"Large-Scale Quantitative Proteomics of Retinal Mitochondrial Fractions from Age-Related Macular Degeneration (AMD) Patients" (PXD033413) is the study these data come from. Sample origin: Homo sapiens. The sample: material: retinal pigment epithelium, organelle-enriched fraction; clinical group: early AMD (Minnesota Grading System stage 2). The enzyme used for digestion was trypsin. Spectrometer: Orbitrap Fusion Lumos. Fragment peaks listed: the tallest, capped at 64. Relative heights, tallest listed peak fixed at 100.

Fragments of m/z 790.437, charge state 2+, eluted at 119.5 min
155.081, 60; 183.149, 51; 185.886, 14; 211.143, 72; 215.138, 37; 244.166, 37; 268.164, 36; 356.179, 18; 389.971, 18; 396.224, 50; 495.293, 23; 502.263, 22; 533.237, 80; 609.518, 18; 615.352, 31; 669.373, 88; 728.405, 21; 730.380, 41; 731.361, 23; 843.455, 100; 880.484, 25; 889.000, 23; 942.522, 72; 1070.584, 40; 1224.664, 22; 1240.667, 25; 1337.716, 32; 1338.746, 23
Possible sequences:
1. ELPGLQVLDLSGNPK - high, 99%
Chemical formula: C70H118N18O23 | Explained intensity: 74% | Protein: Tsukushi (TSKU, Q8WUA8) | Residues: 252-266 | Order not shown by the fragments: E1-L2, G4-L5, S11-N13, P14-K15
Labelled peaks: 155.081 (internal PG); 183.149 (internal LP-CO); 211.143 (internal LP); 215.138 (a2); 244.166 (y2); 268.164 (internal LPG); 396.224 (internal PGLQ); 495.293 (internal PGLQV); 502.263 (y5); 615.352 (y6); 669.373 (y13++); 730.380 (y7); 843.455 (y8); 942.522 (y9); 1070.584 (y10); 1240.667 (y12); 1337.716 (y13)